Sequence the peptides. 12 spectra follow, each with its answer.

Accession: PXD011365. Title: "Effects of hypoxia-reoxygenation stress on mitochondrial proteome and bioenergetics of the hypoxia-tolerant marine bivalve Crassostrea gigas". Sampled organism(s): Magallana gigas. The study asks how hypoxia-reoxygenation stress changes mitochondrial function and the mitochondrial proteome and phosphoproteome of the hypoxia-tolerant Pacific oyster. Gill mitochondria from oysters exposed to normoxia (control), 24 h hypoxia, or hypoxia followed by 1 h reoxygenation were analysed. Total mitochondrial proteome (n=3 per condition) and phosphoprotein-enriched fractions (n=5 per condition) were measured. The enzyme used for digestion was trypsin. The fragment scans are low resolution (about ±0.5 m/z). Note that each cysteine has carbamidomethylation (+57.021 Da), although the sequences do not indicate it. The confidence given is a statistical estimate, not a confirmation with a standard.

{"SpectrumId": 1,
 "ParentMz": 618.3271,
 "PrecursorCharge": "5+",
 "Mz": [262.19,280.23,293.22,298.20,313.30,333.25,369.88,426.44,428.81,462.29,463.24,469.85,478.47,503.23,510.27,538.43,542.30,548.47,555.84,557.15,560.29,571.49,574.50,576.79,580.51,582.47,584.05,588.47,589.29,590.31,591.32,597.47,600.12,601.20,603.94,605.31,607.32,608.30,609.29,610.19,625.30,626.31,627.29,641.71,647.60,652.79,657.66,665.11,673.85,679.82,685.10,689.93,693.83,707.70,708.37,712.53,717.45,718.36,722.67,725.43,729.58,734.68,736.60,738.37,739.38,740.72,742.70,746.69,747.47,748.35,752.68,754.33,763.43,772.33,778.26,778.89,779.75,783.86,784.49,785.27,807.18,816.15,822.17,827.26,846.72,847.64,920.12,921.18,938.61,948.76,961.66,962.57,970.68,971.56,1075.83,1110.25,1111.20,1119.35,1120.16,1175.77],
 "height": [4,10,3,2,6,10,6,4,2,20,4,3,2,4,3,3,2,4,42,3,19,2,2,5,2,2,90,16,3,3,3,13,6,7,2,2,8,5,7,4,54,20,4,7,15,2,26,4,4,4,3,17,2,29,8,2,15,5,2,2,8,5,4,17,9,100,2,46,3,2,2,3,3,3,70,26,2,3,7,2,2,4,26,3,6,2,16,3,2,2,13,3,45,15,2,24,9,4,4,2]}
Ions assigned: y2 (262.19); y3 (333.25); y4 (462.29); y4 isotope (463.24); y5 (625.30); y5 isotope (626.31); b19+++ (717.45); y6 (738.37); y6 isotope (739.38); b20+++ or y13-H2O++ (746.69); b22+++ (822.17); b16++ (920.12); b17-H2O++ (961.66); b17++ (970.68); b20-H2O++ (1110.25)
Interpretation: AHIHDPNAPELVHFLFTPLSLIYEASR
Match probability: 99%

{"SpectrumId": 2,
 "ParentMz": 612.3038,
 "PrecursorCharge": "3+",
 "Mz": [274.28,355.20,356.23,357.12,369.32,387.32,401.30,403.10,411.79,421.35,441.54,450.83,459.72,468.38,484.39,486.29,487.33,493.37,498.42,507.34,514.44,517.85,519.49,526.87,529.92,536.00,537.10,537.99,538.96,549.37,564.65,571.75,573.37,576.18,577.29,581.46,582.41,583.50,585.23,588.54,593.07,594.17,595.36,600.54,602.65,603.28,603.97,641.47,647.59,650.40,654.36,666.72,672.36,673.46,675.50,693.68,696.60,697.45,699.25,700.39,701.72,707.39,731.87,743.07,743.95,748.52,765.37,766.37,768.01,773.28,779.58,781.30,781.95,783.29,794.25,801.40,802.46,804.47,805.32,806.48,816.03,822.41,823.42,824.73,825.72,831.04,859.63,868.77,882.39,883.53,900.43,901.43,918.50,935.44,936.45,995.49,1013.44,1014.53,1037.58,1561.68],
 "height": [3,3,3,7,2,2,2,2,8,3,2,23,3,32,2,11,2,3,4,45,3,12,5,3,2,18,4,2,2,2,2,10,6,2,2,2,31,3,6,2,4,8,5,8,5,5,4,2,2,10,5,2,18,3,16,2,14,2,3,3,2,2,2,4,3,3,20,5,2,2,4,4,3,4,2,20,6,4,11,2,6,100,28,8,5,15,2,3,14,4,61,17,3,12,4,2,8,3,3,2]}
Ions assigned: y2 (274.28); b4-H2O (355.20); y7++ (411.79); y3 (421.35); b8++ (450.83); y8++ (468.38); b5 (486.29); b5 isotope (487.33); b9++ (507.34); y9++ (517.85); b10++ (536.00); y10++ (582.41); y5 or b12++ (650.40); b6-H2O (654.36); b6 (672.36); b6 isotope (673.46); y11++ (675.50); y12++ (731.87); y6 (765.37); y6 isotope (766.37); b7 (801.40); b7 isotope (802.46); y7-H2O (804.47); y7-NH3 (805.32); y7-NH3 isotope (806.48); y7 (822.41); y7 isotope (823.42); b15++ (831.04); b8-H2O (882.39); b8-H2O isotope (883.53); b8 (900.43); b8 isotope (901.43); y8-NH3 (918.50); y8 (935.44); y8 isotope (936.45); b14 (1561.68)
Interpretation: VSADIWEVLGDNDFVR
Match probability: 99%

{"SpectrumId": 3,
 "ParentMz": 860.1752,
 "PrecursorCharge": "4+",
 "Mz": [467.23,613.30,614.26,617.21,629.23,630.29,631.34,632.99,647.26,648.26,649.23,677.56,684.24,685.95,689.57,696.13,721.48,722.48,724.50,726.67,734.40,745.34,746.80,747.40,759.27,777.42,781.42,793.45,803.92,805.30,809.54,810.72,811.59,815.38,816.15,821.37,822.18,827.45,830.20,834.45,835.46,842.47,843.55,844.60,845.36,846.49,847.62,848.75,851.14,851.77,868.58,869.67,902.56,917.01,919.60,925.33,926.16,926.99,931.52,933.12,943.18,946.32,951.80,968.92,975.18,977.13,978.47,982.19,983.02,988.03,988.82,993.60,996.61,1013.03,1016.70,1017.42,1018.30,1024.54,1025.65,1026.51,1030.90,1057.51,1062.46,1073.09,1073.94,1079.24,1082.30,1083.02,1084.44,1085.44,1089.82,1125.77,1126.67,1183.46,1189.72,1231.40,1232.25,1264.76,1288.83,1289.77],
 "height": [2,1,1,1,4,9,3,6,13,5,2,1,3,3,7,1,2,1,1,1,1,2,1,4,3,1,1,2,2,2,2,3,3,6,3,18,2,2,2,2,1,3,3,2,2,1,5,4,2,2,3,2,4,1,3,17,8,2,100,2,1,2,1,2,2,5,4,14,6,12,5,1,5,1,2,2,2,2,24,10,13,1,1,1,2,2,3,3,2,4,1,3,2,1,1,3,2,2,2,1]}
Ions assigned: b6-NH3 (630.29); b6-NH3 isotope (631.34); b6 (647.26); b6 isotope (648.26); y22+++ (821.37); y15++ (868.58); y16++ or y25-H2O+++ (925.33); y25+++ (931.52); y17++ (982.19); y27+++ (988.03); y18++ (1025.65); b19++ or y28+++ (1030.90); y19++ (1082.30); y20++ (1125.77); y22++ (1231.40)
Interpretation: GQYQGLSQDPNSLSNLDQDLPNNMIHQVAIK
Match probability: 99%

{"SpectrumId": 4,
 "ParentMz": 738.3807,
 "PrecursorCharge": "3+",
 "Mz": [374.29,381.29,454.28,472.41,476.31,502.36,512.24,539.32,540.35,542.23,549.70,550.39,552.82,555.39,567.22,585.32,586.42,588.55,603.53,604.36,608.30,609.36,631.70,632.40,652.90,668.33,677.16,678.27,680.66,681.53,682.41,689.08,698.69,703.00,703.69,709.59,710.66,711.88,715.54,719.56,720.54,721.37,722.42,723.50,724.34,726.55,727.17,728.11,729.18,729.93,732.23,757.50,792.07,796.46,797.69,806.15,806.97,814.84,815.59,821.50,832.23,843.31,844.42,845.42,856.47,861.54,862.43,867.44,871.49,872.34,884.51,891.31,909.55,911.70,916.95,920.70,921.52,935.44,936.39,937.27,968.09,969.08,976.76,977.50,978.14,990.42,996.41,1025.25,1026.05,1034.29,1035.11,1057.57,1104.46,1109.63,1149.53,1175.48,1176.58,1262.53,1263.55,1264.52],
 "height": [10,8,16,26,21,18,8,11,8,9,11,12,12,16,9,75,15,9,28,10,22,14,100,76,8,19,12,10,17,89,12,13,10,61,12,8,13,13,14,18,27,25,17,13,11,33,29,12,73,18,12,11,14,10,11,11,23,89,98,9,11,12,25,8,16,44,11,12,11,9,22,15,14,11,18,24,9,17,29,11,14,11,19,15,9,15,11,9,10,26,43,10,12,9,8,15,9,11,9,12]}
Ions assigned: y3 (374.29); b4 (472.41); y4 (502.36); y9++ (552.82); b10++ (555.39); b5 (585.32); b5 isotope (586.42); y10++ (588.55); y5 (631.70); y11++ (652.90); b12++ (677.16); y12++ (709.59); b14++ (792.07); b7 (796.46); y14++ (814.84); b15++ (856.47); y7 (861.54); y7 isotope (862.43); y15++ (871.49); b8 (909.55); b16++ (920.70); y8 (990.42); b18++ (1034.29); y9 (1104.46); b10 (1109.63)
Interpretation: IKETLPNLEANEETEQINK
Match probability: 99%

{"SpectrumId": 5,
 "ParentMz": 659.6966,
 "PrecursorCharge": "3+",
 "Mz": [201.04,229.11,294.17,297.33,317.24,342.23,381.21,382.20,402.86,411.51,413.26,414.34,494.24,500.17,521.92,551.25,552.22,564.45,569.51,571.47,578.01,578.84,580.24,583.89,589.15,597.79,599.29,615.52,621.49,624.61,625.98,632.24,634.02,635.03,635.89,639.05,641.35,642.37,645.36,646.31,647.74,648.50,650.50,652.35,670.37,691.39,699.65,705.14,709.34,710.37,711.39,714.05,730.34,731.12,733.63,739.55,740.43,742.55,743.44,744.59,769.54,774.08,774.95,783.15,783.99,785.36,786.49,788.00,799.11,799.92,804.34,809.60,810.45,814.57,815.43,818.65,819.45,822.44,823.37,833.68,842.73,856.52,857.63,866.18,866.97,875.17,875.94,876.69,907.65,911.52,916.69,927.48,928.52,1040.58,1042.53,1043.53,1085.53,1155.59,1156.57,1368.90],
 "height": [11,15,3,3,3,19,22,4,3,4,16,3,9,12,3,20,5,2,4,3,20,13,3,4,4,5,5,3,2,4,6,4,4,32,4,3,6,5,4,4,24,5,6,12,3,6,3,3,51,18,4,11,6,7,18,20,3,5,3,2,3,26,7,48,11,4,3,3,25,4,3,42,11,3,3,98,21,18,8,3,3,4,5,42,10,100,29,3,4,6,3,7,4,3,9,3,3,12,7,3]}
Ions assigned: a2 (201.04); b2 (229.11); y2 (294.17); b3 (342.23); y3 (381.21); y3 isotope (382.20); b4 (413.26); b4 isotope (414.34); y4 (494.24); b5 (500.17); b10++ (521.92); y5 (551.25); y5 isotope (552.22); y11++ (597.79); b12++ (635.03); y6 (652.35); b7 (670.37); y7-H2O (691.39); y7 (709.34); y7 isotope (710.37); b14++ (714.05); b15-H2O++ (733.63); y14++ (739.55); b15++ (742.55); y15-H2O++ (774.08); y15++ (783.15); b16++ (799.11); y16-H2O++ (809.60); y16++ (818.65); y8 (822.44); y8 isotope (823.37); y17-H2O++ (866.18); y17++ (875.17); b9 (911.52); b10 (1042.53); b10 isotope (1043.53); b11 (1155.59); b11 isotope (1156.57)
Interpretation: DLLASGILQMILGTGISM[Oxidation]K
Match probability: 99%

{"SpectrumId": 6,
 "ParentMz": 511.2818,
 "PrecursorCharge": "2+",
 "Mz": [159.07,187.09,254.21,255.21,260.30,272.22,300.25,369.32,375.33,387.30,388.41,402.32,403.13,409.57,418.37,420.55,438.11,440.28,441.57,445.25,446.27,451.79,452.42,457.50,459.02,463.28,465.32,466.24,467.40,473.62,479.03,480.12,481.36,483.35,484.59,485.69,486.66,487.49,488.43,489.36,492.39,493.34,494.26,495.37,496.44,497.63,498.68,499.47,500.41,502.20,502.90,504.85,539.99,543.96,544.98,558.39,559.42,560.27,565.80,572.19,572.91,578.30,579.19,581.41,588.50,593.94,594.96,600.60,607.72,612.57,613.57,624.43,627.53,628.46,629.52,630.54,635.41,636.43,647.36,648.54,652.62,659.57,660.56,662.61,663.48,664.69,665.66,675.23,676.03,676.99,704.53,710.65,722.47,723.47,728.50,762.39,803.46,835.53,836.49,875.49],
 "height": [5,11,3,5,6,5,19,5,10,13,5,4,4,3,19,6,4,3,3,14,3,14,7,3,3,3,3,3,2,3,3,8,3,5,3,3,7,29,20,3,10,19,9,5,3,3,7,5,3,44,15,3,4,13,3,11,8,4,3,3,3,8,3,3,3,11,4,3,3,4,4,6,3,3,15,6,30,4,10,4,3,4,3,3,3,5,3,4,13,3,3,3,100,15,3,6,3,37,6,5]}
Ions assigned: b2 (187.09); y2 (260.30); a3 (272.22); b3 (300.25); b4-H2O (369.32); y3 (375.33); b4 (387.30); b4 isotope (388.41); y7++ (418.37); precursor-H2O++ (502.20); y5 (635.41); y5 isotope (636.43); b6 (647.36); b6 isotope (648.54); y6 (722.47); y6 isotope (723.47); b7 (762.39); y7 (835.53); y7 isotope (836.49); b8 (875.49)
Interpretation: DALSFLDIK
Match probability: 99%

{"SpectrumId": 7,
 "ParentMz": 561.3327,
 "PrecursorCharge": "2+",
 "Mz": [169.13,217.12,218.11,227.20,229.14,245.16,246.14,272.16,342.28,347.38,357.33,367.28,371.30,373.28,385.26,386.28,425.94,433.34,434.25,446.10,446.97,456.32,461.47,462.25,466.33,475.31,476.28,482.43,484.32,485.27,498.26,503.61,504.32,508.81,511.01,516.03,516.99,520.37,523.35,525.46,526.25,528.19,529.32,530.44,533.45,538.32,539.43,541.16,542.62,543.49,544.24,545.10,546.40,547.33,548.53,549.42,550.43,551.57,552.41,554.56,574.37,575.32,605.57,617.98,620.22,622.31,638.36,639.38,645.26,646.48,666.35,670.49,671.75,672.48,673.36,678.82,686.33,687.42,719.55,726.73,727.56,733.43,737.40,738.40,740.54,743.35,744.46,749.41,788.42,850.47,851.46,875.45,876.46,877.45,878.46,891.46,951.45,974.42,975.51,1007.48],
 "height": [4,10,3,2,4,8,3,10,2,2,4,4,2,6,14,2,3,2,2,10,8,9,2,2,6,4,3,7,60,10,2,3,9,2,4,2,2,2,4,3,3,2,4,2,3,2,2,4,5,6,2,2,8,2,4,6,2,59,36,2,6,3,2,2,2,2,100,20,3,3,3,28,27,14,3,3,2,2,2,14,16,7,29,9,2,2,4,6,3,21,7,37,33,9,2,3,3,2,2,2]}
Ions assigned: b3 (272.16); a4 (357.33); b4-H2O (367.28); y3 (373.28); b4 (385.26); b4 isotope (386.28); a5 (456.32); b5-H2O (466.33); b5 (484.32); b5 isotope (485.27); y5-H2O (523.35); y6 (638.36); y6 isotope (639.38); y7 (737.40); y7 isotope (738.40); b8 (749.41); y8 (850.47); y8 isotope (851.46); b10 (975.51)
Interpretation: TGIIVPPAPEK
Match probability: 99%

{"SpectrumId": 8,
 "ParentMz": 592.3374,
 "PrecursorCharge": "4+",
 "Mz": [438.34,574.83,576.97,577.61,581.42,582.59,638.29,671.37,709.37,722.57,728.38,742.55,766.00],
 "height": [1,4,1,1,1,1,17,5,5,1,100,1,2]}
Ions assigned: y16+++ (638.29); y18+++ (709.37); y19+++ (728.38)
Interpretation: ALGNVLEEEAKENKVILDLLR
Match probability: 90%

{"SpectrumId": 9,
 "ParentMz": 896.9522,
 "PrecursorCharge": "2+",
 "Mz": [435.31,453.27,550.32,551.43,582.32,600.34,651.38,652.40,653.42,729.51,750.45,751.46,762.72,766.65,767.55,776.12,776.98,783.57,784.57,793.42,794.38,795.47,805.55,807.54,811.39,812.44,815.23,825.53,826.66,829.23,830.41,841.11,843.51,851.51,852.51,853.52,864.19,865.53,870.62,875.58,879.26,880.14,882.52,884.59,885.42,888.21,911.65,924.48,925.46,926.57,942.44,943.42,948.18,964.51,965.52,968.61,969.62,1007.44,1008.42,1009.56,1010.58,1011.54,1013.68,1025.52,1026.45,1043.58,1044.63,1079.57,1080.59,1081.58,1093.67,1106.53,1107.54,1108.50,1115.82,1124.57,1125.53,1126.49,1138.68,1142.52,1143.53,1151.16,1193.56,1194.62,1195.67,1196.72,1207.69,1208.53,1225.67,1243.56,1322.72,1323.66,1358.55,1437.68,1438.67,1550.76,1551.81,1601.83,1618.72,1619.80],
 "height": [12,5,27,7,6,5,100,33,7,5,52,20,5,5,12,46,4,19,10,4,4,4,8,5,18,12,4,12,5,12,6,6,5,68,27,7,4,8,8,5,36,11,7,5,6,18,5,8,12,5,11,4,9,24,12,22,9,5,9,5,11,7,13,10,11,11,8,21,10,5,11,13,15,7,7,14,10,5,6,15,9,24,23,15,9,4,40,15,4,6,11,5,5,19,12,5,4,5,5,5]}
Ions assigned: b4-H2O (435.31); b4 (453.27); b5 (582.32); y14++ (776.12); y7 (815.23); b8 (879.26); b8 isotope (880.14); precursor-H2O++ (888.21); b10 (1093.67); y11-H2O (1193.56); y11-H2O isotope (1194.62); y13 (1437.68); y13 isotope (1438.67); y14 (1550.76); y14 isotope (1551.81); b15 (1618.72); b15 isotope (1619.80)
Interpretation: IEIPEEPAVDDPDVVR
Match probability: 98%

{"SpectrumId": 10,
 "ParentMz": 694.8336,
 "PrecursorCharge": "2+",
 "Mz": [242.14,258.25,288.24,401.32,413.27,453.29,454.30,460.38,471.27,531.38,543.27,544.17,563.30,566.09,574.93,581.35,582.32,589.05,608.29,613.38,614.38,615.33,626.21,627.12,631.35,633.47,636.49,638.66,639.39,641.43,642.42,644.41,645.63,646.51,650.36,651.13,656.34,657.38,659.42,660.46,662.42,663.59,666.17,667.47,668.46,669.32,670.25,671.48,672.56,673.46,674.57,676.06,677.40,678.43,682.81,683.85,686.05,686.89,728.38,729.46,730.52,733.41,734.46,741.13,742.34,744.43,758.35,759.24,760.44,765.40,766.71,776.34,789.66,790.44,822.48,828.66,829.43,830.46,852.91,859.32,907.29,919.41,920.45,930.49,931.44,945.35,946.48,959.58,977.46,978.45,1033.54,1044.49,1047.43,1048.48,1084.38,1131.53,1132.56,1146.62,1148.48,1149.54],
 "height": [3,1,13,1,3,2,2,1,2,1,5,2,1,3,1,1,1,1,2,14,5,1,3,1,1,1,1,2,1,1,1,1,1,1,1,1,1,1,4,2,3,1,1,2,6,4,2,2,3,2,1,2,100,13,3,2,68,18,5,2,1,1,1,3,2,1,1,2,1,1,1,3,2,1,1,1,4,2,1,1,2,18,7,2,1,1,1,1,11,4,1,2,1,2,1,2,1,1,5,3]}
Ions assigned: y2 (288.24); b5-NH3 (543.27); b5-NH3 isotope (544.17); y5 (613.38); y5 isotope (614.38); precursor-H2O++ (686.05); y6 (728.38); y6 isotope (729.46); b7-NH3 (759.24); b7 (776.34); y7 (829.43); y7 isotope (830.46); y8 (930.49); y8 isotope (931.44); y10 (1131.53); y10 isotope (1132.56)
Interpretation: QESNTTDPDILR
Match probability: 99%

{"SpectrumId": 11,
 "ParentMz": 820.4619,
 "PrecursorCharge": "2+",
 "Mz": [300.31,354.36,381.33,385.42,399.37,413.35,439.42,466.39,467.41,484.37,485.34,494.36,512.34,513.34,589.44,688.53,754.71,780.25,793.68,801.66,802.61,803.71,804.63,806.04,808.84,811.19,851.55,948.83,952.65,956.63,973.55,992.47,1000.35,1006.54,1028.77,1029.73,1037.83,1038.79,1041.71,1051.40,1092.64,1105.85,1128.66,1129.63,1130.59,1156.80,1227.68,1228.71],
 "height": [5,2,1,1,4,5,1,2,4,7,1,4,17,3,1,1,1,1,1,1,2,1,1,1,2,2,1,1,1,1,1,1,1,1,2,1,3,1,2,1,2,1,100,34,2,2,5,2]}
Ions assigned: b3 (300.31); b4 (413.35); b5-H2O (494.36); b5 (512.34); b5 isotope (513.34); y10 (1128.66); y10 isotope (1129.63); y11 (1227.68); y11 isotope (1228.71)
Interpretation: LGELVPEDVVSLLEK
Match probability: 90%

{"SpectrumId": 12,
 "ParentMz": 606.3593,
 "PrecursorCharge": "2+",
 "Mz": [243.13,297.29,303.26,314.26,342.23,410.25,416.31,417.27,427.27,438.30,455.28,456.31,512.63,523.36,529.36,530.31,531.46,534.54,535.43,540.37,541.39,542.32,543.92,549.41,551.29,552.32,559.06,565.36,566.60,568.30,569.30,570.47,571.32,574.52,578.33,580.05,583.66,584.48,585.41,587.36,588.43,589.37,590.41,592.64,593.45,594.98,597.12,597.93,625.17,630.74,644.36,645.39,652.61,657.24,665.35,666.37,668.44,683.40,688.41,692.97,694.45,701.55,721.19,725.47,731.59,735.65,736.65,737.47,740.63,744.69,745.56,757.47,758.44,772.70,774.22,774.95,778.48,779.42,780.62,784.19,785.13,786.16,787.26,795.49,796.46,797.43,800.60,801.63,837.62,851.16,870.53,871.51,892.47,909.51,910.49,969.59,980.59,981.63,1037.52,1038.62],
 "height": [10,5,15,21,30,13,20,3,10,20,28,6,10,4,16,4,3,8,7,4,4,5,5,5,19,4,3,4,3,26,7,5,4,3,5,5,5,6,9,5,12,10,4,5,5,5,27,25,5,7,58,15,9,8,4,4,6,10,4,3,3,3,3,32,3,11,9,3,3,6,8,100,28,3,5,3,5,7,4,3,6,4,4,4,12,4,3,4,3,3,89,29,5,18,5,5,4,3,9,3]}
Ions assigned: b3 (243.13); y2 (303.26); b4 (342.23); y3 (416.31); y3 isotope (417.27); b5-NH3 (438.30); b5 (455.28); b5 isotope (456.31); y4 (529.36); y4 isotope (530.31); b6-NH3 (551.29); b6-NH3 isotope (552.32); b6 (568.30); b6 isotope (569.30); y5 (644.36); y5 isotope (645.39); b7-H2O (665.35); b7 (683.40); y6 (757.47); y6 isotope (758.44); b8-H2O (778.48); b8-NH3 (779.42); b8-NH3 isotope (780.62); b8 (796.46); b8 isotope (797.43); y7 (870.53); y7 isotope (871.51); b9 (909.51); b9 isotope (910.49); y8 (969.59); b10 (1037.52); b10 isotope (1038.62)
Interpretation: AGNVILDLIQR
Match probability: 99%